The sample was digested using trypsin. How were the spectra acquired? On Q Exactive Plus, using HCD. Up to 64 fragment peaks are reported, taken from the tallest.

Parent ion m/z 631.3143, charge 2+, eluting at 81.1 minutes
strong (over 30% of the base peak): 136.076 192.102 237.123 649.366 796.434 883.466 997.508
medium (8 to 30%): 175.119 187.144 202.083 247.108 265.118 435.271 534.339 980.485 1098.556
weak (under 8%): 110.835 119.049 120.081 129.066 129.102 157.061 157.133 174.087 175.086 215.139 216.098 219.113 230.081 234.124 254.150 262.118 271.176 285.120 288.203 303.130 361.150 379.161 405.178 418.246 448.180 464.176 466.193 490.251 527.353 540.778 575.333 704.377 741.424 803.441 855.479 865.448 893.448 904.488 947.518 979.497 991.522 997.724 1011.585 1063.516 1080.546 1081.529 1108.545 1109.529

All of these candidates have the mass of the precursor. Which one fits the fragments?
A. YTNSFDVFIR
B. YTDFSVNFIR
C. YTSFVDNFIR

YTNSFDVFIR, option A. The b and y ions that match come to 12 for A, 6 for B and 6 for C.

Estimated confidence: near certain
Assignments: 136.076 immonium Y; 997.508 y(8); 237.123 a(2); 883.466 y(7); 649.366 y(5); 796.434 y(6); 534.339 y(4); 265.118 b(2); 1098.556 y(9); 175.119 y(1); 435.271 y(3); 980.485 y(8)-NH3; 247.108 b(2)-H2O; 202.083 internal NS; 216.098 internal TN; 1081.529 y(9)-NH3; 120.081 immonium F; 288.203 y(2); 361.150 b(3)-H2O; 174.087 internal NS-CO; 1080.546 y(9)-H2O; 540.778 y(9)-H2O(2+); 979.497 y(8)-H2O; 490.251 y(8)-H2O(2+); 865.448 y(7)-H2O; 466.193 b(4); 448.180 b(4)-H2O; 271.176 y(2)-NH3; 285.120 internal TNS-H2O; 303.130 internal TNS; 418.246 y(3)-NH3; 464.176 internal NSFD; 379.161 b(3)